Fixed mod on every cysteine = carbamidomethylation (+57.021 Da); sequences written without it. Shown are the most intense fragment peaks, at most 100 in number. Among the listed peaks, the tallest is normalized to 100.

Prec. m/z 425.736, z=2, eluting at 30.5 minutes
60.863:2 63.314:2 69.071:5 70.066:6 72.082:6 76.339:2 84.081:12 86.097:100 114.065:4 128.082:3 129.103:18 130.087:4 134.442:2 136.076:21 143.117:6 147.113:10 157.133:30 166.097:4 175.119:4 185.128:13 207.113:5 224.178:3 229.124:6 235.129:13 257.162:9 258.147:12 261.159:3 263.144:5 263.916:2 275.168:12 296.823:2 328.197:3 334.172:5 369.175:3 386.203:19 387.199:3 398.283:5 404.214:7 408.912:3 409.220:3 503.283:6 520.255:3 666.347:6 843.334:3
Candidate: IAYVEQK (confidence 99%)
Mods: none | Formula: C39H63N9O12 | Explained intensity: 72% | Bonds covered: 5 of 6 | Species: Streptococcus pneumoniae | Observed mass: 849.457 Da
Peak identities: imm(V) = 72.08, imm(K-NH3) = 84.08, imm(L/I) = 86.10, y1-H2O = 129.10, y1-NH3 = 130.09, imm(Y) = 136.08, y1 = 147.11, a2 = 157.13, b2 = 185.13, y2-H2O = 257.16, y2-NH3 = 258.15, y2 = 275.17, y3-H2O = 386.20, y3 = 404.21, y4 = 503.28, y5 = 666.35

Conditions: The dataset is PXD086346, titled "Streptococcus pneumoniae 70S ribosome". The sample under study is from Streptococcus pneumoniae TIGR4. Experimental condition: strain: TIGR4; material: purified 70S ribosome; extract: in-gel trypsin digest, three gel slices. Digestion: trypsin. The measurements were made on Q Exactive HF.